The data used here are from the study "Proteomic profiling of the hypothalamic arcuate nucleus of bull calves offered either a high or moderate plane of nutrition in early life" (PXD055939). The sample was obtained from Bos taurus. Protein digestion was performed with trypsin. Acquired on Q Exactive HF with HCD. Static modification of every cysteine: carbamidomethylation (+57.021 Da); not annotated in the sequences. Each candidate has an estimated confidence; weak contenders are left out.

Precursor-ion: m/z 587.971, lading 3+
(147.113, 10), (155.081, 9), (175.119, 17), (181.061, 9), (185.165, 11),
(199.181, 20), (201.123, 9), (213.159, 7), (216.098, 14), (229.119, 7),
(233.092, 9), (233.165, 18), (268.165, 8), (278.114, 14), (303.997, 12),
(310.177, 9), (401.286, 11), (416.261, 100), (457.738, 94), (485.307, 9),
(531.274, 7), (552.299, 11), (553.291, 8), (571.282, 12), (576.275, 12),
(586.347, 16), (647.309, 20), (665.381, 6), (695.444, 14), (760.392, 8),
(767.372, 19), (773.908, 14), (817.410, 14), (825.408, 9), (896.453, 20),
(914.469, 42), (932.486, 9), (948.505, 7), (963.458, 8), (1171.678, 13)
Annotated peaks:
- 586.347: y10^2
- 773.908: y13^2
- 695.444: y6
- 216.098: b2
- 1171.678: y10
- 147.113: y1
- 485.307: y4
Proposed peptide: SQCSQPELHPLPQLK - probable, 90%
Modified residues: only the fixed ones
Bonds covered: 5 of 14
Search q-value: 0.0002
Protein: Serine/threonine-protein phosphatase 2A 56 kDa regulatory subunit (PPP2R5A, A2VDZ0)
Organism: Bos taurus
Observed mass: 1760.891 Da
Order not fixed by the main ion series: S1-Q2, C3-Q5, P6-H9, P10-L11, P12-L14
Probably mixed in: IFPGLAADQSR (2+, m/z 587.81): y1 175.119, y5 576.275, y6 647.309, y7 760.392, y8 817.410, y9 914.469